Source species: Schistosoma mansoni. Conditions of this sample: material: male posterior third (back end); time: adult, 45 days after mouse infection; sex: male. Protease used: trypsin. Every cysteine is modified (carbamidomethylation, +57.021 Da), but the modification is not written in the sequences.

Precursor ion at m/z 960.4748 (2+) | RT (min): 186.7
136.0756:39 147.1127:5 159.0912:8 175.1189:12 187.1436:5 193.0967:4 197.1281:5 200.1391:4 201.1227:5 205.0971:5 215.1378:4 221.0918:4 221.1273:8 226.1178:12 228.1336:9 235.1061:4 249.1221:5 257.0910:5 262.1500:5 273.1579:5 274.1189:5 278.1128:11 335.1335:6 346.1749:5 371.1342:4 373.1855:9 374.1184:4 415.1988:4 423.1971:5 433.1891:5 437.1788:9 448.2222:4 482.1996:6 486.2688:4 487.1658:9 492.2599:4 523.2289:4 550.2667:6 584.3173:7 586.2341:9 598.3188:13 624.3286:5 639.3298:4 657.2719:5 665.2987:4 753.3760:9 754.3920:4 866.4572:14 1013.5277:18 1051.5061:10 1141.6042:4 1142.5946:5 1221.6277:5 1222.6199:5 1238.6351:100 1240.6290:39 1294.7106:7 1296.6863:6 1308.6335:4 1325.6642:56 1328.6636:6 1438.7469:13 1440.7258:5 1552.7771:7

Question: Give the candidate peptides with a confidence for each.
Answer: FGYNLSPQFINFMVSR (0.99)

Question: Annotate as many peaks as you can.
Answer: 175.1189 -> y1; 262.1500 -> y2; 492.2599 -> y4; 639.3298 -> y5; 753.3760 -> y6; 866.4572 -> y7; 1013.5277 -> y8; 1238.6351 -> y10; 1325.6642 -> y11; 1438.7469 -> y12; 1552.7771 -> y13; 205.0971 -> b2; 482.1996 -> b4; 1221.6277 -> y10-NH3; 1308.6335 -> y11-NH3; 665.2987 -> b6-NH3; 193.0967 -> int GY-CO; 200.1391 -> int NL-CO; 201.1227 -> int LS; 221.0918 -> int GY; 226.1178 -> int PQ; 228.1336 -> int NL; 278.1128 -> int YN; 335.1335 -> int GYN; 373.1855 -> int PQF; 448.2222 -> int GYNL; 486.2688 -> int PQFI; 136.0756 -> immonium Y

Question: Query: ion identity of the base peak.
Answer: The signal at m/z 1238.6351 corresponds to y10, namely the last 10 residues (PQFINFMVSR), charge 1+.

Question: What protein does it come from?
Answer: Programmed cell death protein, putative (G4LZ74), residues 100 to 115; the same sequence is also encoded elsewhere (other genes: 1).